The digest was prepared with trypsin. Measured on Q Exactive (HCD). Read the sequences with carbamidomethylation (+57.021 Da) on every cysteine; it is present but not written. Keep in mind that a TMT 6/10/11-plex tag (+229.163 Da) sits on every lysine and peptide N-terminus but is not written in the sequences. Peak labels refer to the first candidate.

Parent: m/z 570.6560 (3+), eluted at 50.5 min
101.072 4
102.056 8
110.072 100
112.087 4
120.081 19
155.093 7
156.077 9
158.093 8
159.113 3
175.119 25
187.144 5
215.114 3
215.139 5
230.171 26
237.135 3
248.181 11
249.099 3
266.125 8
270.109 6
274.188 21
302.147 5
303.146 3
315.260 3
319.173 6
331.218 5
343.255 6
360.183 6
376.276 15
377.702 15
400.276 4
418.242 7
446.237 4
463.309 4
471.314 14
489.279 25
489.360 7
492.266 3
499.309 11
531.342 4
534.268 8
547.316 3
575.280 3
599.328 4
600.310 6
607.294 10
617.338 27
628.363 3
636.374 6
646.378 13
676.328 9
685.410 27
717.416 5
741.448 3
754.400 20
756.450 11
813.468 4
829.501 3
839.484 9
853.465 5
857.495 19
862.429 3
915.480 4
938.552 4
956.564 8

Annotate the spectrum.
101.072 Q immonium, 110.072 H immonium, 112.087 R-NH3 immonium, 158.093 y1-NH3, 175.119 y1, 215.114 y2-NH3, 230.171 cleaved tag, 237.135 internal VH, 266.125 internal HQ, 302.147 y3-NH3, 315.260 a1, 319.173 y3, 343.255 b1, 377.702 y7++, 400.276 b2, 418.242 y4, 471.314 b3, 489.279 y5, 547.316 b9++, 599.328 y6-H2O, 600.310 y6-NH3, 617.338 y6, 685.410 b5, 754.400 y7, 756.450 b6, 829.501 a7, 839.484 b7-H2O, 853.465 y8, 857.495 b7, 938.552 b8-H2O, 956.564 b8

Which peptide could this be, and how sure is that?
LGAVDATVHQAVSGR - 99%
Probably mixed in: TPAFAESVTEGDVR/3 at m/z 569.96, with 274.188 y2, 446.237 y4, 499.309 b3, 575.280 y5, 646.378 b4, 676.328 y6, 717.416 b5, 862.429 y8